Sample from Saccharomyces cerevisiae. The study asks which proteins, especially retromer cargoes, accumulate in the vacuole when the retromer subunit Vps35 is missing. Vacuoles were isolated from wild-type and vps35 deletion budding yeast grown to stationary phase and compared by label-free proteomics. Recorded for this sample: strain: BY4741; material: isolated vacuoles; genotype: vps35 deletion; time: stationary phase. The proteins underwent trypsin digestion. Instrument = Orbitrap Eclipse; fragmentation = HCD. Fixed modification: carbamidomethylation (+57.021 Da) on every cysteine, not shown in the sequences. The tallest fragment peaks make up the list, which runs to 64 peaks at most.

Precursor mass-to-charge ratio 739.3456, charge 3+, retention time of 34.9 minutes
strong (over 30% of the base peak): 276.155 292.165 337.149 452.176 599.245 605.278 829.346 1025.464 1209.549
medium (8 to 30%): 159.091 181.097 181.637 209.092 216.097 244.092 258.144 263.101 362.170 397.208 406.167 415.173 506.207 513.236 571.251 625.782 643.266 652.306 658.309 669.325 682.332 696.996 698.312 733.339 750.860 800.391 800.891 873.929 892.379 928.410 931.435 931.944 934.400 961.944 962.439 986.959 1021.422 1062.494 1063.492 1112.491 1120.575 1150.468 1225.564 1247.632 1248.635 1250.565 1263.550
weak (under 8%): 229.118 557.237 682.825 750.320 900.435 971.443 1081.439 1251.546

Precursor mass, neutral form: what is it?
Mass (neutral) 2215.015 Da, computed as (m/z − 1.00728) × 3.

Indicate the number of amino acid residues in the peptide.
The peptide has 18 residues.

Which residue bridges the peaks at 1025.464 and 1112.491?
It works out to 87.027, which fits serine (S) (residue mass 87.032).

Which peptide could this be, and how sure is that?
EPQDFVYKPSPVWHDDEK (0.99)

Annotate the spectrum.
159.09 (Imm-W), 209.09 (b2-18), 216.10 (int QD-28), 244.09 (int QD), 258.14 (y2-18), 263.10 (int DF), 276.16 (y2), 292.17 (int YK), 337.15 (b3-18), 362.17 (int DFV), 406.17 (y6-18^2), 415.17 (y6^2), 452.18 (b4-18), 506.21 (y4), 513.24 (y8^2), 599.25 (b5-18), 605.28 (y10^2), 643.27 (y5), 669.33 (y11^2), 698.31 (b6-18), 733.34 (parent-18^3), 750.32 (int PVWHDD), 750.86 (y12^2), 800.39 (y13^2), 800.89 (y13^2 13C), 829.35 (y6), 873.93 (y14^2), 928.41 (y7), 931.44 (y15^2), 931.94 (y15^2 13C), 961.94 (b16-18^2), 962.44 (b16-18^2 13C), 986.96 (y16-17^2), 1025.46 (y8), 1112.49 (y9), 1209.55 (y10)

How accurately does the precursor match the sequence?
From the calculated m/z, 739.3480, an error of -3.3 ppm follows.

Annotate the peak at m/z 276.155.
m/z 276.155 is assigned as y2, that is, the last 2 residues (EK), charge 1+.

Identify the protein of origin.
Protein BZZ1 (BZZ1, P38822), residues 285 to 302.

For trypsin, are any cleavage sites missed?
No site was missed.